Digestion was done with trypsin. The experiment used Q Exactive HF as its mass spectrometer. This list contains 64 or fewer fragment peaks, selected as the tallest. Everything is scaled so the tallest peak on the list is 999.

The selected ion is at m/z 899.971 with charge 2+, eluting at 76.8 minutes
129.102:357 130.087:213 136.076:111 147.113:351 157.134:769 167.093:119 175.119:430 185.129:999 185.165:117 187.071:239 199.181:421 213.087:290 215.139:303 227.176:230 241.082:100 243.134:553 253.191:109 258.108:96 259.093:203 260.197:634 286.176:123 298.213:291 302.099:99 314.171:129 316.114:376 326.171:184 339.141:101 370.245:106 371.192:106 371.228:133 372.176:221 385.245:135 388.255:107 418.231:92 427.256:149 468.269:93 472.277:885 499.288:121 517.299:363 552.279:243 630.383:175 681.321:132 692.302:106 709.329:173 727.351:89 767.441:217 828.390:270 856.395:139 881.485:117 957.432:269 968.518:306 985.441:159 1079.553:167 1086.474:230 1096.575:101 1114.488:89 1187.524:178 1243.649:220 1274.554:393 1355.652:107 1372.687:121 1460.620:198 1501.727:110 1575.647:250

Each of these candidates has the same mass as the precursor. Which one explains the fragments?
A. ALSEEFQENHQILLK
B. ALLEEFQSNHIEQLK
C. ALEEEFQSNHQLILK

ALLEEFQSNHIEQLK, option B.

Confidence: confident, 99%
Peak assignments:
ion	m/z
b2	185.129
a2	157.134
y2	260.197
y4	517.299
y1-H2O	129.102
y1	147.113
y8	968.518
b3	298.213
internal LEE	372.176
y10	1243.649
y6	767.441
y1-NH3	130.087
y5	630.383
y9-NH3	1079.553
b4	427.256
y3-NH3	371.228
y11	1372.687
y4-H2O	499.288
y7	881.485
y12	1501.727
y3	388.255
y11-NH3	1355.652
internal IEQ	371.192
y3-H2O	370.245
y9	1096.575
internal SNH	339.141